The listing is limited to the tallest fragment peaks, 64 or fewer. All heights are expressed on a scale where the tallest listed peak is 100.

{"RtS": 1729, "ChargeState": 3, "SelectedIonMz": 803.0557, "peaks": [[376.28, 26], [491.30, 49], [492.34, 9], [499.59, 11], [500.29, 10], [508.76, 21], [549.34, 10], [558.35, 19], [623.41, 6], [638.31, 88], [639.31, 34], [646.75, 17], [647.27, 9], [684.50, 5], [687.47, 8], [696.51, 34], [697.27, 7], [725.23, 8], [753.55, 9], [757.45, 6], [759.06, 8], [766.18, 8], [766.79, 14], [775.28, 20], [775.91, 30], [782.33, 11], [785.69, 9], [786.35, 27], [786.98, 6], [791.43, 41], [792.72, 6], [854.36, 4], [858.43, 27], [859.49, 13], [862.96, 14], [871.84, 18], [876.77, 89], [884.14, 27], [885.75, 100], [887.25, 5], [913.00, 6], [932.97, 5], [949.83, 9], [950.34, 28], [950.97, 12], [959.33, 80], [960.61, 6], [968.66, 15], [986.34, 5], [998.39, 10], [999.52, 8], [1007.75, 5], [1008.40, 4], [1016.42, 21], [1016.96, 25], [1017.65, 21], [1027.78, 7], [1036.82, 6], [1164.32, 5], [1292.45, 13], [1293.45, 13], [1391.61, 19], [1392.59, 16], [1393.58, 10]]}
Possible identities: {"DGYTFVSHQQEVGTGYFDK(tmt)": 0.99}
Molecular formula: C106[13C]4H156N25[15N]O35 | Monoisotopic mass: 2406.1331 Da | Precursor error: +5.1 ppm | Explained intensity: 54% | Cleavages seen: 8 of 18 | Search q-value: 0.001 | Protein's organism: Escherichia coli | Precursor neutral mass: 2406.145 Da
Annotation: 885.75 b16++, 638.31 y3, 959.33 b17++ or y6, 491.30 y2, 696.51 b12++, 639.31 y3 isotope, 858.43 y5, 376.28 y1, 1016.42 y7 or b18++, 508.76 y7++, 775.28 b14++, 558.35 y8++, 1391.61 b12, 646.75 b11++, 1392.59 b12 isotope, 766.79 b14-NH3++ or b14-H2O++, 862.96 y13++, 859.49 y5 isotope, 1292.45 b11, 1293.45 b11 isotope, 492.34 y2 isotope, 1036.82 y16++

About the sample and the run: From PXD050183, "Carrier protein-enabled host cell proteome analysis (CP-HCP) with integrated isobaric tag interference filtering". This sample is of Escherichia coli origin. Experimental condition: strain: DH5-alpha; material: cell lysate digest; medium: LB broth. Proteins were subjected to digestion with trypsin. For these measurements the instrument was Orbitrap Fusion and fragmentation was done by CID. Fragments were measured at unit resolution, so match them within 0.5 m/z.